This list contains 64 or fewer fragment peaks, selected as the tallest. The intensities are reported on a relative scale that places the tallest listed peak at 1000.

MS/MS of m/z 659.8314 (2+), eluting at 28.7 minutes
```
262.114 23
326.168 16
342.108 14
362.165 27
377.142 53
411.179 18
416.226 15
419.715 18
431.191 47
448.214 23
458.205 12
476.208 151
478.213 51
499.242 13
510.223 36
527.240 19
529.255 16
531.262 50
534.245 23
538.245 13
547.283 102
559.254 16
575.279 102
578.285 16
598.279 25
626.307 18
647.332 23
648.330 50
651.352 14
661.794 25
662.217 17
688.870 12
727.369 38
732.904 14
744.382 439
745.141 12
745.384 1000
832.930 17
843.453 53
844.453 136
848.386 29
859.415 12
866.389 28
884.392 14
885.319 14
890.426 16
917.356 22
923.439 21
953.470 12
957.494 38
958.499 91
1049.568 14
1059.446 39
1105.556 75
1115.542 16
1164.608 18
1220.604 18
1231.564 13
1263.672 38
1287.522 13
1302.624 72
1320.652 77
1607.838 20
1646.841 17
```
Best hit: VDFNVPLDSNAK
Est. probability: 90%
Modifications: none | Chemical formula: C58H91N15O20 | Theoretical neutral mass: 1317.6565 Da | Precursor mass error: -6.2 ppm | Cleavages seen: 5 of 11 | Protein match: Phosphoglycerate kinase (PDIGIT_LOCUS637, A0A9W4U2F6) | Protein positions: 23-34 | Organism: Periconia digitata | Precursor neutral mass: 1317.648 Da | Order not fixed by the main ion series: V1-F3, D8-K12
Ions assigned: 326.168 (PLD internal) | 362.165 (b3) | 377.142 (DFN internal) | 448.214 (a4) | 458.205 (b4-H2O) | 476.208 (b4) | 527.240 (PLDSN internal) | 534.245 (y5) | 547.283 (a5) | 575.279 (b5) | 598.279 (PLDSNA internal) | 647.332 (y6) | 744.382 (y7) | 843.453 (y8) | 957.494 (y9)

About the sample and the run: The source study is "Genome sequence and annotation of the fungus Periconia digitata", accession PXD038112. Taxonomy: Periconia digitata. Recorded for this sample: strain: Y3 (CNCM I-4278); material: mycelium. Enzyme used for proteolysis: trypsin. Run on timsTOF Pro.